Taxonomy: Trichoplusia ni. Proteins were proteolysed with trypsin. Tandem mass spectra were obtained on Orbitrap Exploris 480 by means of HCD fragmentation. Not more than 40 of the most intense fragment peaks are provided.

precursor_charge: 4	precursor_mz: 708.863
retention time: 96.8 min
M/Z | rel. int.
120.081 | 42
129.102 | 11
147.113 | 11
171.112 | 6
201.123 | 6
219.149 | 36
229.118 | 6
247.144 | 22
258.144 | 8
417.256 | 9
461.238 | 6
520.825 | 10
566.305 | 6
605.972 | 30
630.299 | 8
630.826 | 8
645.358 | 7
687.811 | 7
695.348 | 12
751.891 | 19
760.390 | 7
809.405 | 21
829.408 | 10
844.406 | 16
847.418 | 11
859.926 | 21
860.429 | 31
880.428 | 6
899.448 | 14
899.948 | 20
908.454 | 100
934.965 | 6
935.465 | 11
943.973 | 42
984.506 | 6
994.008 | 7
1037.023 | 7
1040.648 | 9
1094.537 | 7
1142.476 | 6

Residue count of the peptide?
The peptide has 26 residues.

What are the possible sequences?
FVVDLADSVAPTDIEEGMRVGVDRNK (99%)

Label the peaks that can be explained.
120.081 [immonium F], 129.102 [y1-H2O], 147.113 [y1], 171.112 [VA internal], 201.123 [DL-CO internal], 219.149 [a2], 229.118 [DL internal], 247.144 [b2], 258.144 [SVA internal], 417.256 [y3], 461.238 [b4], 566.305 [y10^2+], 605.972 [y16^3+], 630.826 [y11^2+], 645.358 [b6], 695.348 [y12^2+], 751.891 [y13^2+], 760.390 [b7], 809.405 [y14^2+], 829.408 [b8-H2O], 847.418 [b8], 859.926 [y15^2+], 860.429 [y15^2+ isotope], 899.448 [y16-H2O^2+], 899.948 [y16-NH3^2+], 908.454 [y16^2+], 934.965 [y17-H2O^2+], 935.465 [y17-NH3^2+], 943.973 [y17^2+], 984.506 [y18-H2O^2+], 1037.023 [y19^2+], 1094.537 [y20^2+]